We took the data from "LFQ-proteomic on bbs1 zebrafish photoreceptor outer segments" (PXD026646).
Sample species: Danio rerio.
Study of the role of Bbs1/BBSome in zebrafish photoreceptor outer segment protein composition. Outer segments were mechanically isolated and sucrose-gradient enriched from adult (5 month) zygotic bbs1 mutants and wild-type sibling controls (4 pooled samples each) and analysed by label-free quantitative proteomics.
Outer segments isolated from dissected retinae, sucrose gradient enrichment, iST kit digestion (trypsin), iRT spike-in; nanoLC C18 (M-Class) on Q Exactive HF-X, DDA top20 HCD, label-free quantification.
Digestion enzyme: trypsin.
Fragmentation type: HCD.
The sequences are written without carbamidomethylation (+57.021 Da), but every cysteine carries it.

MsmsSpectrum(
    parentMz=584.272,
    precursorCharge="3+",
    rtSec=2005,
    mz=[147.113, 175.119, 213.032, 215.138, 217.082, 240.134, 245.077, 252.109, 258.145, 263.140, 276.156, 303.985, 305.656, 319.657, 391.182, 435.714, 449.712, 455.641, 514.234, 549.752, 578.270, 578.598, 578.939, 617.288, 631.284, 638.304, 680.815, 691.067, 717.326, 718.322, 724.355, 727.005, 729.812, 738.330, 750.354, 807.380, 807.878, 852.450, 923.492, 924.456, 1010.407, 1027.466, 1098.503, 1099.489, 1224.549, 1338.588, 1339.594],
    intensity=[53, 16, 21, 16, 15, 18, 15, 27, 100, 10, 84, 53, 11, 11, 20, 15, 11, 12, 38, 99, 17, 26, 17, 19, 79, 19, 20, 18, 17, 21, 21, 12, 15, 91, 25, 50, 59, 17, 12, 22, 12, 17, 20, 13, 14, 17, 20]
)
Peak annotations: 147.113 is y1+; 276.156 is y2+; 391.182 is y3+; 724.355 is y6+; 750.354 is y12++; 807.380 is y13++; 252.109 is b2+; 638.304 is b5+; 319.657 is b5++; 449.712 is b7++; 1027.466 is b8+; 514.234 is b8++; 1098.503 is b9+; 549.752 is b9++; 631.284 is b10++; 680.815 is b11++; 738.330 is b12++; 258.145 is y2-H2O+; 1224.549 is y10-H2O+; 718.322 is b6-NH3+; 729.812 is b12-NH3++; 578.270 is parent-H2O+++; 578.598 is parent-NH3+++; 217.082 is internal-DE-CO; 245.077 is internal-DE; 263.140 is internal-YV; 807.878 is y13++ M+1
Call: HNTREPYEAYVDEK, 99%
Calculated monoisotopic mass: 1749.7958 Da
Cleavages seen: 10 of 13
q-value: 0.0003
Organism: Danio rerio
Observed mass: 1749.794 Da